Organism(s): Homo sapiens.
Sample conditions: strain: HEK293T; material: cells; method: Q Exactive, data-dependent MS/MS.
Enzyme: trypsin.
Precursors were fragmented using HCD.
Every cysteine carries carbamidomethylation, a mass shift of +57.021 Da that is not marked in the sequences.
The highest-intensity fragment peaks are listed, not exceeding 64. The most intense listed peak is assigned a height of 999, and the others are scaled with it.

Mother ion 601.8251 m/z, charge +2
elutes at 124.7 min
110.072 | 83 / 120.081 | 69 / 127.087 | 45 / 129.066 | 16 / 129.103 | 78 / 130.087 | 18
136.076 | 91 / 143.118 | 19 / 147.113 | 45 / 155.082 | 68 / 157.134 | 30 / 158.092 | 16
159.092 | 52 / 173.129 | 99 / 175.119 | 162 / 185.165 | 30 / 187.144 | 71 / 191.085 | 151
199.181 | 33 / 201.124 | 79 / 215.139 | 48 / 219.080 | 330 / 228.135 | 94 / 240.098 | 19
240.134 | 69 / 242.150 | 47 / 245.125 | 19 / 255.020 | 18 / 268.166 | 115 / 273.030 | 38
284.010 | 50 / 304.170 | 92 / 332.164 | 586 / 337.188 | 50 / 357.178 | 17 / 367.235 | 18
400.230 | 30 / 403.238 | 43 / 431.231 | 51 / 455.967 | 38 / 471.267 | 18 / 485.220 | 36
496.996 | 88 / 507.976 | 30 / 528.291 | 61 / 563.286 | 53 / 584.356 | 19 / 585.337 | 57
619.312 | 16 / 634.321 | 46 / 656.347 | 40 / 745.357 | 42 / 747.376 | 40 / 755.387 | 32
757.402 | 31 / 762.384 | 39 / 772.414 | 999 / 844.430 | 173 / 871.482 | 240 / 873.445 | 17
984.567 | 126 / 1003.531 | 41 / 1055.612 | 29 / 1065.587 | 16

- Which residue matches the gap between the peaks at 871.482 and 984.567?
  They sit 113.085 apart, and that matches leucine or isoleucine (L/I) (residue mass 113.084).

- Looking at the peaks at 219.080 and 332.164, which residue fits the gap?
  That is a gap of 113.084, so it matches leucine or isoleucine (L/I) (residue mass 113.084).

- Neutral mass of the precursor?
  1201.636 Da = 2 × (m/z − 1.00728).

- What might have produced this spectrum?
  M[Oxidation]ALVPCQVLR, probability 0.99

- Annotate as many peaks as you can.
  155.082 = b2-CH4SO+, 158.092 = y1-NH3+, 175.119 = y1+, 191.085 = a2+, 219.080 = b2+, 228.135 = int QV, 268.166 = b3-CH4SO+, 304.170 = a3+, 332.164 = b3+, 367.235 = b4-CH4SO+, 403.238 = a4+, 431.231 = b4+, 485.220 = int VPCQ, 528.291 = b5+, 755.387 = y6-NH3+, 772.414 = y6+, 871.482 = y7+, 984.567 = y8+, 1055.612 = y9+

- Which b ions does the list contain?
  b2, b3, b4 and b5.